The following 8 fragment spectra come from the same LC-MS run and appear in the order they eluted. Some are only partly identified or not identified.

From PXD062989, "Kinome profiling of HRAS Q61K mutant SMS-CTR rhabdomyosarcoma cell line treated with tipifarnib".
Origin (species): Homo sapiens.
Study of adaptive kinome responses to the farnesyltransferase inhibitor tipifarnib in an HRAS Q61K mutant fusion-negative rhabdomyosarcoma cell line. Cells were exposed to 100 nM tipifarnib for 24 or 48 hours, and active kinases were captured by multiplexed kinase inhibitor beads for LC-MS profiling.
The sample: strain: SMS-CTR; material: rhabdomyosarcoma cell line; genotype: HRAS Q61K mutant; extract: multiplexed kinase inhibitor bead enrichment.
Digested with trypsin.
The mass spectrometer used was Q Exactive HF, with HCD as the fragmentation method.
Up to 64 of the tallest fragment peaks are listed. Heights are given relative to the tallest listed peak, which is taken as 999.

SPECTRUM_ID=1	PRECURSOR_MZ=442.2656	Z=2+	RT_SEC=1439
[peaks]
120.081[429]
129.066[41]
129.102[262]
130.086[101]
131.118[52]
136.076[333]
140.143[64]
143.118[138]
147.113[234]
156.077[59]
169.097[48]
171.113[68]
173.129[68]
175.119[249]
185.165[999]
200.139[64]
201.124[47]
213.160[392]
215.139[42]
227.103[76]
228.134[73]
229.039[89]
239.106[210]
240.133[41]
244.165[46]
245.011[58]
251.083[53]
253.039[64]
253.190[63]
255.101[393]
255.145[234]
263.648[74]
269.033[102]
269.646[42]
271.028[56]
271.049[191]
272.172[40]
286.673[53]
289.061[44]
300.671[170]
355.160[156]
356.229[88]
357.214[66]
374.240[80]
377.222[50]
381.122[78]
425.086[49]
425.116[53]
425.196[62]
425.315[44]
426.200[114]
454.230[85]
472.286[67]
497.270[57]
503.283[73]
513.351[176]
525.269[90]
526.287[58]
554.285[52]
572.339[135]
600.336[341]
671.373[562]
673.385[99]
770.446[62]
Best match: LVAPEQVK [almost certain, 99%]
Chemical formula: C40H70N10O12 | Mass error: -0.9 ppm | Backbone bonds with an ion: 6 of 7 | Species: Homo sapiens
Fragment ions:
185.165 a2+
671.373 y6+
213.160 b2+
600.336 y5+
129.102 y1-H2O+
147.113 y1+
300.671 y5++
355.160 int(PEQ)
426.200 int(APEQ)
130.086 y1-NH3+
356.229 y3-H2O+
454.230 int(PEQV)
374.240 y3+
503.283 y4+
357.214 y3-NH3+
770.446 y7+

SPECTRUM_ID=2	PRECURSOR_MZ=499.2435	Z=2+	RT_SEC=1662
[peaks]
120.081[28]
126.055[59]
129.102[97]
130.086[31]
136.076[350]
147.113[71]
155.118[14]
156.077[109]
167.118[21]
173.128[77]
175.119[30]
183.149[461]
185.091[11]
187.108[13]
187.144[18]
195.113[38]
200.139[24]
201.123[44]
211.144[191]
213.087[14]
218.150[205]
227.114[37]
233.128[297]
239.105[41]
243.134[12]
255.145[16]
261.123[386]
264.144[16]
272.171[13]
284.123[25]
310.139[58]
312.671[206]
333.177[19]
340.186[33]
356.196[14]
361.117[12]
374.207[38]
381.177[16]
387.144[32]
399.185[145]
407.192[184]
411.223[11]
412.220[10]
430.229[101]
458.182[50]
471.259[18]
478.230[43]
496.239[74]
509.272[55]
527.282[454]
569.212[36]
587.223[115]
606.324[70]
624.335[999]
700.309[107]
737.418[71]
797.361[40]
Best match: LSPLEAC[Carbamidomethyl]AH [highly likely, 90%]
Chemical formula: C42H68N12O14S | Mass error: +2.6 ppm | Backbone bonds with an ion: 7 of 8 | Species: Homo sapiens
Fragment ions:
399.185 y7++
587.223 y5+
156.077 y1+
700.309 y6+
173.128 a2+
458.182 y4+
201.123 b2+
797.361 y7+
227.114 y2+
569.212 y5-H2O+
387.144 y3+

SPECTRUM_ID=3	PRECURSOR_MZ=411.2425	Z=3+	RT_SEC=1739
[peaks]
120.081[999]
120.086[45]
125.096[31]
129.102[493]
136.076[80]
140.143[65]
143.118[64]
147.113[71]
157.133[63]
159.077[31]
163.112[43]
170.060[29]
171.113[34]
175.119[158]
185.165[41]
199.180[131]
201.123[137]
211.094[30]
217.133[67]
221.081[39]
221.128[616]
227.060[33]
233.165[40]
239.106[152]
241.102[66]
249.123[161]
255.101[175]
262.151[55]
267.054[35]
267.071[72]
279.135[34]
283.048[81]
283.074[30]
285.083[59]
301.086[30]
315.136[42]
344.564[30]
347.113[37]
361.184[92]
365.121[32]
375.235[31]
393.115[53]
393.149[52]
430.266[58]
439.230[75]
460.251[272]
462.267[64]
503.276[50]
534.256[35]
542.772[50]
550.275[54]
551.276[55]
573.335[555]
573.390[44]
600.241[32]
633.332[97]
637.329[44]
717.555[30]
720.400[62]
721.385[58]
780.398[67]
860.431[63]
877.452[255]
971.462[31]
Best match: ILKPFGNSISR [almost certain, 99%]
Chemical formula: C56H94N16O15 | Mass error: -2.3 ppm | Backbone bonds with an ion: 8 of 10 | Species: Homo sapiens
Fragment ions:
120.081 imm. F
877.452 y8+
175.119 y1+
199.180 a2+
633.332 y6+
439.230 y8++
780.398 y7+
462.267 y4+
860.431 y8-NH3+
262.151 y2+
503.276 y9++
375.235 y3+

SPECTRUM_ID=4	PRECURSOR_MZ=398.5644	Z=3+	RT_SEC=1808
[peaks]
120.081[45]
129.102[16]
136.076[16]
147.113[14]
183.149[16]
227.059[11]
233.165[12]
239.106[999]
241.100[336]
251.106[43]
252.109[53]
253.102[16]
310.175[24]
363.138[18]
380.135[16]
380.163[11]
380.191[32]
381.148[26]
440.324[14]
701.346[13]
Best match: KVLVLDTDYK [more likely than not, 80%]; alternatively other [less likely, 20%]
Fragment ions:
310.175 y2+
136.076 imm. Y
129.102 y1-H2O+
147.113 y1+
440.324 b4+

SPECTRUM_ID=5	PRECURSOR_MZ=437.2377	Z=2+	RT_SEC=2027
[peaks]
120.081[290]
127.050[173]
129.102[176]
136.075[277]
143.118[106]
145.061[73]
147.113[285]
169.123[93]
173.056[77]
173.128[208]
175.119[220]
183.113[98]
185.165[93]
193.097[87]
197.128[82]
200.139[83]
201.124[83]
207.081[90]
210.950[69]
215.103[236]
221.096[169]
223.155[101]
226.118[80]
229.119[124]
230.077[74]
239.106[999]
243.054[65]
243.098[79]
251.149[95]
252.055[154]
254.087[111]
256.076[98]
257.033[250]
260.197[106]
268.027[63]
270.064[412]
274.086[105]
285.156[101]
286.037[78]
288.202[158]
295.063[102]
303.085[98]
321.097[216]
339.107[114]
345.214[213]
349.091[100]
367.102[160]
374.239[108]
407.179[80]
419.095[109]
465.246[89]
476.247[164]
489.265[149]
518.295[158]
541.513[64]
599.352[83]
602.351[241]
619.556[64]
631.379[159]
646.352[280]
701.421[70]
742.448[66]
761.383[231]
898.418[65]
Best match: GDVLDNLK [highly likely, 90%]
Chemical formula: C37H64N10O14 | Mass error: +0.6 ppm | Backbone bonds with an ion: 6 of 7 | Species: Homo sapiens
Fragment ions:
147.113 y1+
602.351 y5+
129.102 y1-H2O+
489.265 y4+
374.239 y3+
260.197 y2+
173.056 b2+
145.061 a2+
701.421 y6+

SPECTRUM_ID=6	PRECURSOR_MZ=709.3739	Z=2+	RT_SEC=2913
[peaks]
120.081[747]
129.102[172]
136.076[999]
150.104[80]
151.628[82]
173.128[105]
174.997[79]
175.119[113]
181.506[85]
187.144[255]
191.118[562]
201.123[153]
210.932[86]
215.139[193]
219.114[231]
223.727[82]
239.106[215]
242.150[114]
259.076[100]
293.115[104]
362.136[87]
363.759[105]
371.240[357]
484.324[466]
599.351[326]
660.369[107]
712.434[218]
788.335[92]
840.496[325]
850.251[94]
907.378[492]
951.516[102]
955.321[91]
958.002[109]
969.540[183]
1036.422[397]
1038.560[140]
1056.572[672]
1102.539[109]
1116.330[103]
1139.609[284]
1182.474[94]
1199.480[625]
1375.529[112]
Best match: ITM[Oxidation]SEQLDLPVR [almost certain, 99%]
Chemical formula: C60H104N16O21S | Mass error: +3.5 ppm | Backbone bonds with an ion: 9 of 11 | Species: Homo sapiens
Fragment ions:
1056.572 y9+
484.324 y4+
371.240 y3+
599.351 y5+
840.496 y7+
1139.609 y10-CH4SO+
187.144 a2+
712.434 y6+
215.139 b2+
969.540 y8+
1038.560 y9-H2O+
175.119 y1+

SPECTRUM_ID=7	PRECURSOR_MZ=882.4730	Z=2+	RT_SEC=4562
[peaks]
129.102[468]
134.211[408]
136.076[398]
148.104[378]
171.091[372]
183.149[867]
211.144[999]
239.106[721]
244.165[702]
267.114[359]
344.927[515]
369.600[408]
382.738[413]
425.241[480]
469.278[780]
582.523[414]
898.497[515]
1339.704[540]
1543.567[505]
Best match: PLVDPAC[Carbamidomethyl]ITSIQPGAPK [highly likely, 90%]
Chemical formula: C78H130N20O24S | Mass error: +1.5 ppm | Backbone bonds with an ion: 5 of 16 | Species: Homo sapiens
Fragment ions:
211.144 b2+
183.149 a2+
469.278 y5+
244.165 y2+
1339.704 y13+
898.497 y9+
425.241 b4+
129.102 y1-H2O+

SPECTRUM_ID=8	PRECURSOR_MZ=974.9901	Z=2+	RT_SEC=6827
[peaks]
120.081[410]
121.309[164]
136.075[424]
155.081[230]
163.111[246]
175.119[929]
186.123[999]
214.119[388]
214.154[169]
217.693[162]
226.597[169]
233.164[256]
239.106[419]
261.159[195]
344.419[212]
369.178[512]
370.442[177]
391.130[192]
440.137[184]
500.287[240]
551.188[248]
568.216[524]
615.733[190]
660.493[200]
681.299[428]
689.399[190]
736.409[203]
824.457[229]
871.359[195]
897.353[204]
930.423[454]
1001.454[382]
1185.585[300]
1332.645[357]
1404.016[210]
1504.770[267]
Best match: FIENLFALAGDEEPEVR [highly likely, 90%]
Chemical formula: C88H133N21O29 | Mass error: +4.0 ppm | Backbone bonds with an ion: 7 of 16 | Species: Homo sapiens
Fragment ions:
175.119 y1+
930.423 y8+
120.081 imm. F
1001.454 y9+
1332.645 y12+
1185.585 y11+
233.164 a2+
500.287 y4+
261.159 b2+